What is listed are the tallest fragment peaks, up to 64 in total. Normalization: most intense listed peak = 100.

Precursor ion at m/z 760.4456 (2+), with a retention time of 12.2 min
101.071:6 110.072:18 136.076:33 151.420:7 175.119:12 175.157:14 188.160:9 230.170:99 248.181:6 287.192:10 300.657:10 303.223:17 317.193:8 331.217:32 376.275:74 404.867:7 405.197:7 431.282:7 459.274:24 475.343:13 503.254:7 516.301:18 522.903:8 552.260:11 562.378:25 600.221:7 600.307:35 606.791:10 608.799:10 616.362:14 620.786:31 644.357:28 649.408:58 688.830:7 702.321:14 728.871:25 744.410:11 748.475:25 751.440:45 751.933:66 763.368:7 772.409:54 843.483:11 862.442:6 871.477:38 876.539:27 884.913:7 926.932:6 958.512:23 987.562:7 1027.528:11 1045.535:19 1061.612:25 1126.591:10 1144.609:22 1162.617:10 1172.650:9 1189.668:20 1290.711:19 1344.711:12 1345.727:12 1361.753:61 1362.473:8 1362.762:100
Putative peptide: (+229.16)-TQGQQVSSVK(+229.16)
ID confidence: very high
Formula: C59[13C]8H116N16[15N]2O21
Calculated monoisotopic mass: 1518.8772 Da
Matched intensity: 59%
Source protein: Enhancer of mRNA-decapping protein 3 (EDC3, Q5ZLS2)
Taxon: Gallus gallus
Measured neutral mass: 1518.877 Da
Order not fixed by the main ion series: none
Matched peaks:
101.071 6 immonium Q
110.072 18 unknown
136.076 33 unknown
151.420 7 unknown
175.119 12 unknown
175.157 14 unknown
188.160 9 unknown
230.170 99 tag ion
248.181 6 unknown
287.192 10 unknown
300.657 10 unknown
303.223 17 a1+
317.193 8 unknown
331.217 32 b1+
376.275 74 y1+
404.867 7 unknown
405.197 7 unknown
431.282 7 a2+
459.274 24 b2+
475.343 13 y2+
503.254 7 unknown
516.301 18 b3+
522.903 8 unknown
552.260 11 unknown
562.378 25 y3+
600.221 7 unknown
600.307 35 unknown
606.791 10 unknown
608.799 10 unknown
616.362 14 a4+
620.786 31 unknown
644.357 28 b4+
649.408 58 y4+
688.830 7 unknown
702.321 14 unknown
728.871 25 unknown
744.410 11 unknown
748.475 25 y5+
751.440 45 precursor-H2O++
751.933 66 precursor-NH3++
763.368 7 unknown
772.409 54 b5+
843.483 11 a6+
862.442 6 unknown
871.477 38 b6+
876.539 27 y6+
884.913 7 unknown
926.932 6 unknown
958.512 23 b7+
987.562 7 y7-NH3+
1027.528 11 b8-H2O+
1045.535 19 b8+
1061.612 25 y8+
1126.591 10 b9-H2O+
1144.609 22 b9+
1162.617 10 unknown
1172.650 9 y9-NH3+
1189.668 20 y9+
1290.711 19 unknown
1344.711 12 unknown
1345.727 12 unknown
1361.753 61 unknown
1362.473 8 unknown
1362.762 100 unknown

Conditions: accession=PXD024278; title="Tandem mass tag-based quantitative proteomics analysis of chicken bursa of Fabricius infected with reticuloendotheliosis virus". Source species: Gallus gallus. Recorded for this sample: strain: specific-pathogen-free chicken; material: bursa of Fabricius; fraction: 5. Digest: trypsin. Spectra were acquired by HCD fragmentation; the instrument was Q Exactive Plus.